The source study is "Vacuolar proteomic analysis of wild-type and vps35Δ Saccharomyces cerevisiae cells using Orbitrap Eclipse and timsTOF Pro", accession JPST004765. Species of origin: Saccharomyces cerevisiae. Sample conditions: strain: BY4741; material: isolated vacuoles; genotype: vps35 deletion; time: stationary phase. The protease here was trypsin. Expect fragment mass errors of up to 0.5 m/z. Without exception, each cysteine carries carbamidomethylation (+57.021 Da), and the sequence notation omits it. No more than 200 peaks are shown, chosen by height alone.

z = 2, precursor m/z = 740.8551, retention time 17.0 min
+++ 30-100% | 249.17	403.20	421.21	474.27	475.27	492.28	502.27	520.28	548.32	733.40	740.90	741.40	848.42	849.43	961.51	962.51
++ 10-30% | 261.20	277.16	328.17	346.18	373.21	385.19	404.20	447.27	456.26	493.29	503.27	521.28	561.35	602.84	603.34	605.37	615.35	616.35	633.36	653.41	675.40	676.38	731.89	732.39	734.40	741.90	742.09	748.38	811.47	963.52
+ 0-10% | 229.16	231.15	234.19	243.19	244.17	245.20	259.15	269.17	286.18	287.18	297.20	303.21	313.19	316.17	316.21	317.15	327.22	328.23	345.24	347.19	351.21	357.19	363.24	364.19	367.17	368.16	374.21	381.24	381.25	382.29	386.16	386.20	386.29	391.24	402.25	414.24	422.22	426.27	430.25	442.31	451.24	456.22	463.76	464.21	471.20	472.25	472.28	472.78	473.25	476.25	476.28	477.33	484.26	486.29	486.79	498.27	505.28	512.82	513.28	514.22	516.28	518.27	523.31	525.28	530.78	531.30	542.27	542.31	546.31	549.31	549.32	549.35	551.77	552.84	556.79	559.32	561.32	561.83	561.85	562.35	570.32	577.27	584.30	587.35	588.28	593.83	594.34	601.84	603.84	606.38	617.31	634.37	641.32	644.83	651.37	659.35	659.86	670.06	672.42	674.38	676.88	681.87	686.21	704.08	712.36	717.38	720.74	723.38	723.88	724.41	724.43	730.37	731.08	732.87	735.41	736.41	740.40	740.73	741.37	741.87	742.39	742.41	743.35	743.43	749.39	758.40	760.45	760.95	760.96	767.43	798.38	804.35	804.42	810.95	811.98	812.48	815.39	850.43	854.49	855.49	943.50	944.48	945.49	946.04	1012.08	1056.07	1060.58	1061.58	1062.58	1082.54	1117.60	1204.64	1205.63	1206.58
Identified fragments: 261.20 (y(2)); 447.27 (y(3)); 548.32 (y(4)); 676.38 (y(5)); 733.40 (y(6)); 848.42 (y(7)); 961.51 (y(8)); 1060.58 (y(9)); 1117.60 (y(10)); 1204.64 (y(11)); 602.84 (y(11)^2); 277.16 (b(2)); 421.21 (b(4)); 520.28 (b(5)); 633.36 (b(6)); 748.38 (b(7)); 943.50 (y(8)-H2O); 944.48 (y(8)-NH3); 259.15 (b(2)-H2O); 346.18 (b(3)-H2O); 403.20 (b(4)-H2O); 502.27 (b(5)-H2O); 615.35 (b(6)-H2O); 730.37 (b(7)-H2O); 249.17 (a(2)); 492.28 (a(5)); 605.37 (a(6)); 731.89 (parent-H2O^2); 404.20 (b(4)-H2O M+1); 422.22 (b(4) M+1); 503.27 (b(5)-H2O M+1); 521.28 (b(5) M+1); 549.31 (y(4) M+1); 616.35 (b(6)-H2O M+1); 634.37 (b(6) M+1); 734.40 (y(6) M+1); 749.39 (b(7) M+1); 849.43 (y(7) M+1); 945.49 (y(8)-NH3 M+1); 962.51 (y(8) M+1); 1205.63 (y(11) M+1)
Likeliest peptide: EFSGVLDGQTWNK - 0.99
Mods: none
Formula: C66H97N17O22
Calculated monoisotopic mass: 1479.6994 Da
Mass error: -2.5 ppm
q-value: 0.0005
Protein: Uncharacterized glycosyl hydrolase YBR056W (YBR056W, P38081)
Location: 333-345
Organism: Saccharomyces cerevisiae
Neutral mass: 1479.696 Da
Peptide ends: one end was not made by the enzyme
Order taken from the database: E1-F2, N12-K13